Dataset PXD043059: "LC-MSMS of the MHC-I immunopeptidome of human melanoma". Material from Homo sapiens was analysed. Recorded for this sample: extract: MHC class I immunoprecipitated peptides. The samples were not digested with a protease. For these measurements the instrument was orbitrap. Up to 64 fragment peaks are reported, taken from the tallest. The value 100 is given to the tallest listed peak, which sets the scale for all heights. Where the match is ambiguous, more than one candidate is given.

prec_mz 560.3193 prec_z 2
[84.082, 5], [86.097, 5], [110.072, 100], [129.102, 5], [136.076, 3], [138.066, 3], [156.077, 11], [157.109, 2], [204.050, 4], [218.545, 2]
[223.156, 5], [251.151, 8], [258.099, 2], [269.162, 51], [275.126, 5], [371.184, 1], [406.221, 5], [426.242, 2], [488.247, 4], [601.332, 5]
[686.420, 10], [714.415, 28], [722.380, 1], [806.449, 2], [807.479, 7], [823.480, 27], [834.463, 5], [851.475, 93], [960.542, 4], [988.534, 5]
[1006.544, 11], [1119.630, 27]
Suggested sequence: RTTEILHHL (0.98)
Theoretical neutral mass: 1118.6196 Da
Precursor error: +3.9 ppm
Explained intensity: 85%
Backbone bonds with an ion: 5 of 8
Protein match: HAUS augmin-like complex subunit 1 (HAUS1, Q96CS2)
Location: 32-40
Explained peaks:
[84.082, 5] "?", [86.097, 5] "imm. L/I", [110.072, 100] "imm. H", [129.102, 5] "?", [136.076, 3] "?", [138.066, 3] "?", [156.077, 11] "?", [157.109, 2] "?", [204.050, 4] "?", [218.545, 2] "?"
[223.156, 5] "?", [251.151, 8] "y2-H2O", [258.099, 2] "?", [269.162, 51] "y2", [275.126, 5] "internal-HH", [371.184, 1] "?", [406.221, 5] "y3", [426.242, 2] "b7++", [488.247, 4] "b4", [601.332, 5] "b5"
[686.420, 10] "a6", [714.415, 28] "b6", [722.380, 1] "?", [806.449, 2] "?", [807.479, 7] "?", [823.480, 27] "a7", [834.463, 5] "?", [851.475, 93] "b7", [960.542, 4] "a8", [988.534, 5] "b8"
[1006.544, 11] "?", [1119.630, 27] "precursor"